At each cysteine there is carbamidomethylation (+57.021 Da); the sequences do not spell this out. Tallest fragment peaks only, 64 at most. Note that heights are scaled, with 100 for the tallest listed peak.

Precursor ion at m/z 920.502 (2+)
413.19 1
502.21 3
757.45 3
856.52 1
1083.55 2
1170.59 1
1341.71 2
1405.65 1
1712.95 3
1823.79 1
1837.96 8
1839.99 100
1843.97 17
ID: AGHFDK[hydroxyisobutyryl]EIVPVLVSSR
How sure: 40%
Runners-up: none of these - 60%
Precursor neutral mass: 1838.989 Da
Marked peaks:
  413.19 b4
  757.45 y7
  856.52 y8
  1083.55 b9
  1839.99 precursor

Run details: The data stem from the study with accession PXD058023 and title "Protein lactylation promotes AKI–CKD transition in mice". Organism of origin: Mus musculus. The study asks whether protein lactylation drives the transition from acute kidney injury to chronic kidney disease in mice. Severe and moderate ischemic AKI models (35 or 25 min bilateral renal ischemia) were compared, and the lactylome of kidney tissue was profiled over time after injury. Experimental condition: material: kidney. Enzyme: trypsin. The experiment used timsTOF Pro as its mass spectrometer. Charge deconvolution was applied to those fragments whose charge was readable.